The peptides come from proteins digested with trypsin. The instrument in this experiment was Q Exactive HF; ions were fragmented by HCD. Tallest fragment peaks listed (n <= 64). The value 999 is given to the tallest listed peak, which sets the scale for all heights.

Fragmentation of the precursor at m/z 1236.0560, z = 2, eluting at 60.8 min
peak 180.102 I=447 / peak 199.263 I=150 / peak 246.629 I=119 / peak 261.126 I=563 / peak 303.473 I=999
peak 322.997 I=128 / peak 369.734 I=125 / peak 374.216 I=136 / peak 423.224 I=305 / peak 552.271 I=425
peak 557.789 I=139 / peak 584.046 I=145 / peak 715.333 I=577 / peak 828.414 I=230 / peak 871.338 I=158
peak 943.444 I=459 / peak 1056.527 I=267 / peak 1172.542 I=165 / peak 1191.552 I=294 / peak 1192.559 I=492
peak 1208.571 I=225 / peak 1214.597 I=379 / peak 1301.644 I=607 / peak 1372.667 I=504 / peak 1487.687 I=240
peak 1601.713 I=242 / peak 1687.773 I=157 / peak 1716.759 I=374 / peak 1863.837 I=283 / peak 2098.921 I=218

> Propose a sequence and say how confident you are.
LM[Oxidation]ISM[Oxidation]FDNDASGTIDIYEFEK (99%)

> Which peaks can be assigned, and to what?
261.126 -> b(2), 374.216 -> b(3), 423.224 -> y(3), 552.271 -> y(4), 715.333 -> y(5), 828.414 -> y(6), 943.444 -> y(7), 1056.527 -> y(8), 1214.597 -> y(10), 1301.644 -> y(11), 1372.667 -> y(12), 1487.687 -> y(13), 1716.759 -> y(15), 1863.837 -> y(16)

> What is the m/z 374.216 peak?
That's b(3) at m/z 374.216, in other words the first 3 residues (LMI), charge 1+.

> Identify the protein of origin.
GH27120p (Pef, Q7K2L7), residues 74 to 94.

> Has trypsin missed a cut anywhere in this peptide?
None were missed.

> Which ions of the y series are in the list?
y3, y4, y5, y6, y7, y8, y10, y11, y12, y13, y15 and y16.